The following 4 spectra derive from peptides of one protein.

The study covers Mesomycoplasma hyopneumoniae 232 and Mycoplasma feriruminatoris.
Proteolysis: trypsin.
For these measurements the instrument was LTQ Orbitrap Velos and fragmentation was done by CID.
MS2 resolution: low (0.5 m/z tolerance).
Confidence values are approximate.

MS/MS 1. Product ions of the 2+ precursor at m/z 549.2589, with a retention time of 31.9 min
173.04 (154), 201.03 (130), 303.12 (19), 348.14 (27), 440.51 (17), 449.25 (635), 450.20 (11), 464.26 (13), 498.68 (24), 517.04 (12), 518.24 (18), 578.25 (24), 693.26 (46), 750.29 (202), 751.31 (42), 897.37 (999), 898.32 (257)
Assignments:
* 464.26 = y4
* 578.25 = y5 +N
* 750.29 = y7 +GD
* 897.37 = y8 +F
* 449.25 = y8++
* 498.68 = y9++ +V
* 201.03 = b2 +TV
* 348.14 = b3 +F
* 173.04 = a2
* 751.31 = y7 iso1
* 898.32 = y8 iso1
Assignment: TVFGDNSTEK
Estimated confidence: 99%

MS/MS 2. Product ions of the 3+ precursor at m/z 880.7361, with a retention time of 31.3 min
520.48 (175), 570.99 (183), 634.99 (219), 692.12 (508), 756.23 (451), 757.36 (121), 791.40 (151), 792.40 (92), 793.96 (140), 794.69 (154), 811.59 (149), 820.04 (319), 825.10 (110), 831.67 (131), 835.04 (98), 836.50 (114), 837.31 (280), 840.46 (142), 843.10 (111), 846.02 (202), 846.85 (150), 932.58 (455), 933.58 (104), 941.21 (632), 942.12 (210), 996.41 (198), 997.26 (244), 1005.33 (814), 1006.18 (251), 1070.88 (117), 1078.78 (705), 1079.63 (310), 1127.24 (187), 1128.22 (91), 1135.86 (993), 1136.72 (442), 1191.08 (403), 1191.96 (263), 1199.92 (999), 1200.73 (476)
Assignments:
* 520.48 = y8++
* 570.99 = y9++ +T
* 634.99 = y10++ +Q
* 692.12 = y11++ +N
* 756.23 = y12++ +Q
* 820.04 = y13++ +Q
* 941.21 = y15++ +QN
* 1005.33 = y16++ +Q
* 1078.78 = y17++ +F
* 1135.86 = y18++ +N
* 1199.92 = y19++ +Q
* 843.10 = y20+++ +Q
Assignment: NQQNFQQNQQNQTSQYRENSR
Estimated confidence: 99%

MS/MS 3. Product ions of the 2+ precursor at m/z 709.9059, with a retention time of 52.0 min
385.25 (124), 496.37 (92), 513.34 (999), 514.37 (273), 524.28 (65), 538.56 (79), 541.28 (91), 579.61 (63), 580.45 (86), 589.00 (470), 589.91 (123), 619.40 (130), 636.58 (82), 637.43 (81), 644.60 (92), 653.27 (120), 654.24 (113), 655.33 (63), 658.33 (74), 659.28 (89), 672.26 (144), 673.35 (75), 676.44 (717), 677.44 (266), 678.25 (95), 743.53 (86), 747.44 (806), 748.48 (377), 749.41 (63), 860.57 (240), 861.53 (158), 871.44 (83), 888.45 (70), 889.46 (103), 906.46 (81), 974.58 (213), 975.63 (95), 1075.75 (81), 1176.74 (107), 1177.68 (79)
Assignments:
* 513.34 = y4
* 676.44 = y5 +Y
* 747.44 = y6 +A
* 860.57 = y7 +L
* 974.58 = y8 +N
* 1075.75 = y9 +T
* 538.56 = y9++
* 1176.74 = y10 +T
* 589.00 = y10++
* 672.26 = b6
* 743.53 = b7 +A
* 906.46 = b8 +Y
* 496.37 = y4-NH3
* 658.33 = y5-H2O
* 541.28 = b5-H2O
* 888.45 = b8-H2O
* 889.46 = b8-NH3
* 514.37 = y4 iso1
* 673.35 = b6 iso1
* 677.44 = y5 iso1
* 748.48 = y6 iso1
* 861.53 = y7 iso1
* 975.63 = y8 iso1
* 1177.68 = y10 iso1
Assignment: LETTNLAYPIRK
Estimated confidence: 99%

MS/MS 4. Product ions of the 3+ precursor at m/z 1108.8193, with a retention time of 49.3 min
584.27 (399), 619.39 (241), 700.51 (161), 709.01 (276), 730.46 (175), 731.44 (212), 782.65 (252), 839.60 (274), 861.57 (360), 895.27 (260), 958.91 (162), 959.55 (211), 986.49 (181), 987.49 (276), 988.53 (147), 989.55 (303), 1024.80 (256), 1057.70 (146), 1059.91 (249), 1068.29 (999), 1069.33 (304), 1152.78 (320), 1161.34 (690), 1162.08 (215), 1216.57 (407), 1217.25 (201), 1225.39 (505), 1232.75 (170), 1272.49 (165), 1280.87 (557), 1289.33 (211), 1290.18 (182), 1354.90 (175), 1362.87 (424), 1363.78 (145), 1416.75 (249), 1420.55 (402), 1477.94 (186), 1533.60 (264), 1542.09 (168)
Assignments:
* 619.39 = y5
* 861.57 = y7 +NQ
* 989.55 = y8 +Q
* 1416.75 = y12
* 709.01 = y12++
* 782.65 = y13++ +F
* 839.60 = y14++ +N
* 1024.80 = y17++ +NQQ
* 1068.29 = y18++ +S
* 1161.34 = y20++ +VS
* 1225.39 = y21++ +Q
* 1289.33 = y22++ +Q
* 1362.87 = y23++ +F
* 1420.55 = y24++ +D
* 1477.94 = y25++ +D
* 1542.09 = y26++ +Q
* 1232.75 = b21++
* 584.27 = b5-NH3
* 731.44 = b6-NH3
* 986.49 = b8-H2O
* 987.49 = b8-NH3
* 1280.87 = b22-H2O++
* 730.46 = y6-NH3 or b6-H2O
* 988.53 = b8-NH3 iso1
Assignment: QNQDDFQQVSSNQQNFGQNQQNQSGYHR
Estimated confidence: 99%

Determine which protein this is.
Small ribosomal subunit protein bS6 (rpsF, Q600Z6, Mesomycoplasma hyopneumoniae).

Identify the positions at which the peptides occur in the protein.
TVFGDNSTEK (25-34), LETTNLAYPIRK (38-49), NQQNFQQNQQNQTSQYRENSR (137-157), QNQDDFQQVSSNQQNFGQNQQNQSGYHR (158-185).

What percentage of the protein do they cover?
covered=71; length=241 residues; coverage=29%